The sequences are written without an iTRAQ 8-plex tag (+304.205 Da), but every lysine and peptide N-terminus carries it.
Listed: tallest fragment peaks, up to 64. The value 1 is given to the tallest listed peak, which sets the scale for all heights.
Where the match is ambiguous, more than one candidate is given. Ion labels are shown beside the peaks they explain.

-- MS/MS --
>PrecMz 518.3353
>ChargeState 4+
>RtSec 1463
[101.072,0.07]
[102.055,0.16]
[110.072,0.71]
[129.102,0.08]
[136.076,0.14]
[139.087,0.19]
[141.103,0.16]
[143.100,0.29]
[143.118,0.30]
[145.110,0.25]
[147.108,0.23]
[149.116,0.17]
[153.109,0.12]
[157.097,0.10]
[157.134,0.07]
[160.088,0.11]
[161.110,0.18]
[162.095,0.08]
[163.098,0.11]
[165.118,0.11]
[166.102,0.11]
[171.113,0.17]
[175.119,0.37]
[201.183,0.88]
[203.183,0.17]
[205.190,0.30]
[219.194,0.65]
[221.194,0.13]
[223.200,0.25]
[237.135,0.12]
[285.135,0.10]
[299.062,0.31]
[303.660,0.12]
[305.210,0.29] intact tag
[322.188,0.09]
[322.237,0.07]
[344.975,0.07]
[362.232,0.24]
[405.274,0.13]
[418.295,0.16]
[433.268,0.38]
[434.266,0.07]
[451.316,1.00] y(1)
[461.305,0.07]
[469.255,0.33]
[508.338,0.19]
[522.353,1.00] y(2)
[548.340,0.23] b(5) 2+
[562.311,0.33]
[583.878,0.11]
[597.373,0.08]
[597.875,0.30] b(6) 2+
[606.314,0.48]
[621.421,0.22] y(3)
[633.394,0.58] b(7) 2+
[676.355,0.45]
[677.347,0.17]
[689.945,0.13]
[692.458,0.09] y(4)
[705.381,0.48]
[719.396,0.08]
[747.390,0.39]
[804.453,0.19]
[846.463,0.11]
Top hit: KIMGGVALAVAK
How sure: 0.99
Modified residues: only the fixed ones
Formula: C73[13C]21H168N23[15N]3O22S
Monoisotopic mass: 2069.3163 Da
Matched intensity: 23%
Cleavages seen: 7 of 11
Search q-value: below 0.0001
Taxon: Acanthochromis polyacanthus
Order not shown by the fragments: K1-G5
Further peaks fit a co-eluting peptide: GAENAVVHFFR, charge 3, m/z 517.62; its peaks: y(1) 175.12, y(2) 322.19, b(2) 433.27, y(3) 469.26, b(3) 562.31, y(4) 606.31, b(4) 676.36, y(5) 705.38, b(5) 747.39, y(6) 804.45, b(6) 846.46

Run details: The origin of the sample is Acanthochromis polyacanthus. Peptides were produced with trypsin as the protease. Analysis was carried out on Q Exactive HF.